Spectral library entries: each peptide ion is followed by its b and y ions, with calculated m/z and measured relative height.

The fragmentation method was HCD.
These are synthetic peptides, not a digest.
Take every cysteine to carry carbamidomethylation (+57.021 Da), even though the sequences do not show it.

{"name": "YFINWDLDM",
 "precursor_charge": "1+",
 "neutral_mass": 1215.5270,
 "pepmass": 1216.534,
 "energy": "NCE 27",
 "m_z": [311.139, 424.223, 538.266, 724.345, 793.319, 839.372, 952.456],
 "ab": [100, 26, 36, 38, 15, 55, 21],
 "assignment": ["b2", "b3", "b4", "b5", "y6", "b6", "b7"]}

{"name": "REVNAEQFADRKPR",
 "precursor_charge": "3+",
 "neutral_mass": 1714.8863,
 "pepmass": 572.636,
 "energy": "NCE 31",
 "m_z": [175.119, 272.172, 278.688, 400.267, 499.262, 509.283, 570.299, 658.821, 666.344, 699.342, 715.879, 722.868, 771.395, 780.400, 827.401, 1160.533],
 "ab": [42, 9, 100, 9, 12, 45, 13, 9, 10, 30, 21, 14, 19, 41, 11, 30],
 "assignment": ["y1", "y2", "y4++", "y3", "b4", "y8++", "b5", "b11++", "y11++", "b6", "y12++", "b12++", "b13++", "y13++", "b7", "b10"]}

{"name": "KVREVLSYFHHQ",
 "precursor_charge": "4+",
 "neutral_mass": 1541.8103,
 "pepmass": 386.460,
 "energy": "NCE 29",
 "m_z": [147.076, 211.101, 228.171, 284.135, 284.635, 306.695, 363.237, 366.167, 406.753, 409.683, 421.194, 472.246, 561.819, 568.263, 612.383, 630.348, 731.326, 812.499, 818.358, 1122.631],
 "ab": [100, 5, 6, 35, 10, 3, 12, 4, 12, 10, 28, 32, 6, 18, 4, 8, 6, 3, 9, 4],
 "assignment": ["y1", "y3++", "b2", "y2", "y4++", "b5++", "b6++", "y5++", "b7++", "y6++", "y3", "y11+++", "b9++", "y4", "b5", "b10++", "y5", "b7", "y6", "b9"]}

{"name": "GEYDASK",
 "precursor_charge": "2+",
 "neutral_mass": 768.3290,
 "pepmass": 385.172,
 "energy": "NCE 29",
 "m_z": [147.113, 187.071, 234.145, 292.140, 305.182, 350.135, 420.209, 583.272, 712.315],
 "ab": [17, 36, 35, 4, 44, 9, 42, 100, 1],
 "assignment": ["y1", "b2", "y2", "y5++", "y3", "b3", "y4", "y5", "y6"]}

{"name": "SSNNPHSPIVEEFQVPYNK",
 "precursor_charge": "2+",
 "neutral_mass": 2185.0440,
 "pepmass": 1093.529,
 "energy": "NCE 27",
 "m_z": [261.156, 521.272, 620.340, 637.269, 724.301, 783.863, 892.454, 934.438, 1033.506, 1162.549, 1252.621, 1291.591, 1462.758, 1549.790, 1566.718, 1665.787],
 "ab": [11, 100, 9, 14, 29, 9, 23, 8, 6, 7, 7, 8, 25, 11, 17, 54],
 "assignment": ["y2", "y4", "y5", "b6", "b7", "b14++", "y15++", "b9", "b10", "b11", "y10", "b12", "y12", "y13", "b14", "b15"]}

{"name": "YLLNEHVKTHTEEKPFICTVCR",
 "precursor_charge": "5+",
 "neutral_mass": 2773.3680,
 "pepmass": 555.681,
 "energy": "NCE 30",
 "m_z": [175.119, 277.155, 335.150, 348.152, 434.218, 526.754, 535.266, 559.601, 635.982, 655.323, 656.339, 669.005, 695.296, 714.691, 719.844, 757.705, 770.368, 795.719, 808.380, 833.414, 1052.502],
 "ab": [19, 62, 16, 14, 26, 34, 69, 17, 10, 15, 14, 17, 100, 36, 14, 20, 41, 38, 30, 12, 32],
 "assignment": ["y1", "b2", "y2", "y5++", "y3", "y8++", "y4", "y13+++", "y15+++", "y10++", "b16+++", "y16+++", "y5", "y17+++", "y11++", "y18+++", "y12++", "y19+++", "y6", "y20+++", "y8"]}

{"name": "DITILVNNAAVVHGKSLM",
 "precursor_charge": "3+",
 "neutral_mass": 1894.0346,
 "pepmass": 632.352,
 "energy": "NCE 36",
 "m_z": [150.058, 229.118, 263.142, 330.166, 336.679, 350.174, 386.213, 435.747, 443.250, 471.265, 478.269, 506.784, 535.291, 556.334, 563.805, 620.827, 670.361, 672.350, 709.394, 726.903, 771.418, 783.445, 833.969, 870.487, 941.524, 1012.561, 1126.604, 1240.647],
 "ab": [39, 97, 15, 100, 7, 5, 2, 3, 24, 6, 12, 6, 36, 7, 10, 38, 34, 47, 2, 28, 31, 6, 4, 18, 27, 12, 9, 11],
 "assignment": ["y1", "b2", "y2", "b3", "y6++", "y3", "y7++", "y8++", "b4", "y9++", "y4", "y10++", "y5", "b5", "y11++", "y12++", "y13++", "y6", "b14++", "y14++", "y7", "y15++", "y16++", "y8", "y9", "y10", "y11", "y12"]}

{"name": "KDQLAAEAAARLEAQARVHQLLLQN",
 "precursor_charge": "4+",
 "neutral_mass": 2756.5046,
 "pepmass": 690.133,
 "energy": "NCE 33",
 "m_z": [133.061, 244.129, 261.119, 372.188, 374.203, 485.272, 487.287, 556.309, 563.304, 597.011, 598.659, 619.846, 627.346, 631.682, 668.048, 677.368, 684.367, 711.063, 720.054, 756.389, 757.749, 758.421, 795.443, 796.115, 833.138, 838.802, 865.489, 875.824, 877.144, 895.013, 897.484, 1001.569, 1015.548, 1079.577, 1136.120, 1137.127, 1192.661, 1193.669, 1249.203],
 "ab": [60, 12, 35, 6, 9, 7, 2, 6, 3, 1, 2, 1, 3, 1, 2, 45, 4, 7, 78, 3, 100, 71, 100, 74, 27, 3, 1, 5, 1, 3, 1, 2, 7, 2, 2, 2, 3, 3, 3],
 "assignment": ["y1", "b2", "y2", "b3", "y3", "b4", "y4", "b5", "b11++", "y15+++", "b17+++", "b12++", "b6", "b18+++", "y18+++", "b19+++", "b13++", "y19+++", "b20+++", "b7", "b21+++", "y21+++", "b22+++", "y22+++", "b23+++", "y23+++", "y7", "b24+++", "y24+++", "y15++", "b17++", "y18++", "b19++", "b20++", "b21++", "y21++", "b22++", "y22++", "b23++"]}

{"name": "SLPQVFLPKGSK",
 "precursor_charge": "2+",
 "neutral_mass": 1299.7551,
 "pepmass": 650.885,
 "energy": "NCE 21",
 "m_z": [201.123, 234.145, 291.166, 298.176, 426.235, 502.300, 516.314, 525.303, 550.827, 607.369, 629.398, 672.372, 776.466, 785.456, 875.535, 1003.594, 1100.646],
 "ab": [2, 1, 1, 1, 1, 1, 3, 3, 100, 1, 2, 1, 7, 1, 4, 1, 5],
 "assignment": ["b2", "y2", "y3", "b3", "b4", "y9++", "y5", "b5", "y10++", "y11++", "y6", "b6", "y7", "b7", "y8", "y9", "y10"]}

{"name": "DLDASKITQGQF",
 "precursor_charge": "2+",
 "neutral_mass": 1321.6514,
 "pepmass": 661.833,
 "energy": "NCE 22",
 "m_z": [166.086, 229.118, 294.145, 344.145, 351.166, 415.182, 479.225, 486.753, 502.214, 515.264, 547.777, 579.293, 580.273, 604.320, 630.309, 693.357, 743.393, 821.452, 844.441, 908.484, 972.500, 979.521, 1029.521, 1094.548, 1157.580],
 "ab": [55, 100, 26, 94, 65, 60, 36, 15, 33, 23, 10, 89, 47, 5, 19, 21, 82, 27, 57, 63, 96, 37, 27, 71, 28],
 "assignment": ["y1", "b2", "y2", "b3", "y3", "b4", "y4", "b9++", "b5", "b10++", "y10++", "b11++", "y5", "y11++", "b6", "y6", "b7", "y7", "b8", "y8", "b9", "y9", "b10", "y10", "b11"]}

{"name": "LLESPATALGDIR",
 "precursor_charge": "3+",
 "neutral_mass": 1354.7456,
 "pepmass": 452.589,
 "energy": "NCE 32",
 "m_z": [175.119, 227.175, 287.171, 288.203, 322.690, 356.218, 403.230, 457.259, 460.251, 573.336, 611.340, 644.373, 745.420, 783.425, 816.457, 896.509, 913.510],
 "ab": [8, 15, 2, 100, 1, 1, 2, 1, 23, 22, 1, 7, 2, 1, 1, 11, 1],
 "assignment": ["y1", "b2", "y5++", "y2", "y6++", "b3", "y3", "y9++", "y4", "y5", "b6", "y6", "y7", "b8", "y8", "b9", "y9"]}